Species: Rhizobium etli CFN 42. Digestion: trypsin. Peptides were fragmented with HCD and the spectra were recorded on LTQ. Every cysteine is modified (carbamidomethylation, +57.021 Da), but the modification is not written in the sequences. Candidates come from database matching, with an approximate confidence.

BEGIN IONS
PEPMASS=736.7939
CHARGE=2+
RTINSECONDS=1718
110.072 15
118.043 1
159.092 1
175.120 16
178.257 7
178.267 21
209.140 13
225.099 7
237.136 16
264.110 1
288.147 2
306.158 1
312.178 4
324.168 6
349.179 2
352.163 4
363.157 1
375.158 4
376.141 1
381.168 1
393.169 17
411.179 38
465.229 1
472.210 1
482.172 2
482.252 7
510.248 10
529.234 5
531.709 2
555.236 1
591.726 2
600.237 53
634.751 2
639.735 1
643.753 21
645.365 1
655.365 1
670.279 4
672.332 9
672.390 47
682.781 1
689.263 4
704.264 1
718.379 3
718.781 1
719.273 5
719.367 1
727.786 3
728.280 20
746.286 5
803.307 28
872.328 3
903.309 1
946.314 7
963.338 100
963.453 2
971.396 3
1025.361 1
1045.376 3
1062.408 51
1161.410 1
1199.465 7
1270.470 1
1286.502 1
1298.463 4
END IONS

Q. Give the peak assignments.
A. 175.120 y1 +R, 312.178 y2 +H, 472.210 y3 +C, 529.234 y4 +G, 689.263 y5 +C, 746.286 y6 +G, 803.307 y7 +G, 963.338 y8 +C, 482.172 y8^2, 1062.408 y9 +V, 531.709 y9^2, 1199.465 y10 +H, 600.237 y10^2, 1286.502 y11 +S, 643.753 y11^2, 411.179 b3 +WSH, 510.248 b4 +V, 670.279 b5 +C, 1161.410 b10, 1298.463 b11 +H, 946.314 y8-NH3, 1045.376 y9-NH3, 591.726 y10-NH3^2, 634.751 y11-H2O^2, 393.169 b3-H2O, 482.252 a4, 1270.470 a11, 727.786 precursor-H2O^2, 728.280 precursor-NH3^2, 209.140 internal HV-CO, 225.099 internal SH, 237.136 internal HV, 306.158 internal SHV-H2O, 324.168 internal SHV, 110.072 Imm-H, 159.092 Imm-W

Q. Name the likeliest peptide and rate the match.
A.
#1 WSHVCGGCGCHR	high, 99%

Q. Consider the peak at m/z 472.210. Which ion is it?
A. m/z 472.210 is due to y3, that is, the last 3 residues (CHR), charge 1+.